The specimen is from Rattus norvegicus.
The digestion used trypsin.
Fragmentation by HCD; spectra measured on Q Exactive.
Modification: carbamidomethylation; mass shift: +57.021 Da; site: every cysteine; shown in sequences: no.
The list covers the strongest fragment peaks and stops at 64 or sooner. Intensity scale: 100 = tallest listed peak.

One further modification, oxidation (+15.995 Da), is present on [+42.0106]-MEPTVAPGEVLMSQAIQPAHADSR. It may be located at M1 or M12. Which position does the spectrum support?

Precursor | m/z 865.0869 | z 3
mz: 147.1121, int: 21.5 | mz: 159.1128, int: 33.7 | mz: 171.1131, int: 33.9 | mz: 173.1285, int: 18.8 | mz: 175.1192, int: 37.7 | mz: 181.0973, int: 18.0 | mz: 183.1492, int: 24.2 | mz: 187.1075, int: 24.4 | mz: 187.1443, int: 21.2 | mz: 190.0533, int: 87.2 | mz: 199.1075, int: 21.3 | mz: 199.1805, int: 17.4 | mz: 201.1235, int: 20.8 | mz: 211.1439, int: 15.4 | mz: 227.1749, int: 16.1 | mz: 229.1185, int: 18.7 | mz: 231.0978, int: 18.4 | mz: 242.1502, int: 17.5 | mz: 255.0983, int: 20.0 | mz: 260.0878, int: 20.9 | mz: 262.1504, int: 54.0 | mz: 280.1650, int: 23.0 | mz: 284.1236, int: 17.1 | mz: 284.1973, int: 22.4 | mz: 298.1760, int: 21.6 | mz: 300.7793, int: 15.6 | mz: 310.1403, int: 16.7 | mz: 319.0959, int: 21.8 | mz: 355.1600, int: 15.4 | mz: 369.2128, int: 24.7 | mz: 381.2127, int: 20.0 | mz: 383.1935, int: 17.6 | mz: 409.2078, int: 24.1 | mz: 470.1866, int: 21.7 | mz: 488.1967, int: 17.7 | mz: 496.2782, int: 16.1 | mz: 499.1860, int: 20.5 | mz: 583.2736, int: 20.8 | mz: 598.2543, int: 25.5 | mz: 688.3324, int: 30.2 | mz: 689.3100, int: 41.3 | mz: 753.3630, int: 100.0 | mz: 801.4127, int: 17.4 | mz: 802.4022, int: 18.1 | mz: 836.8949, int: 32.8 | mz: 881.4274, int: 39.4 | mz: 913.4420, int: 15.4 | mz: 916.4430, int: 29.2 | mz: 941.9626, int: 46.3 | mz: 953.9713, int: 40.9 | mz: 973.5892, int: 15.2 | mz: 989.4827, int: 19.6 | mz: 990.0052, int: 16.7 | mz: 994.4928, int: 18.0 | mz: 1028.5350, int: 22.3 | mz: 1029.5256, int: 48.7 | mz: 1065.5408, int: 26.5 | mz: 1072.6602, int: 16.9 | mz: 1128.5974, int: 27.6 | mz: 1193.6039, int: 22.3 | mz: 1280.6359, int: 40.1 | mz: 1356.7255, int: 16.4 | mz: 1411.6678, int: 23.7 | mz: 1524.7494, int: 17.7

The site is M1, that is, [+42.0106]-M[+15.9949]EPTVAPGEVLMSQAIQPAHADSR. Looking at b1+ at 190.0533, y18++ at 953.9713 and y13+ at 1411.6678, the match is with M1, not with M12.

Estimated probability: 0.99
Annotated peaks:
y1+ +R	175.1192
y2+ +S	262.1504
y7+	753.3630
y8+ +Q	881.4274
y9+ +I	994.4928
y10+ +A	1065.5408
y11+ +Q	1193.6039
y12+ +S	1280.6359
y13+ +M	1411.6678
y14+ +L	1524.7494
y18++	953.9713
y19++ +A	989.4827
b1+ +[+42.0106]-M[+15.9949]	190.0533
b2+ +E	319.0959
b2-CH4SO+	255.0983
b4-H2O+	499.1860
b5-H2O+	598.2543
int. PTV-H2O	280.1650
int. PGE	284.1236
int. PTV	298.1760
int. APGE	355.1600
int. PTVA	369.2128
int. PGEV	383.1935
int. PGEVL	496.2782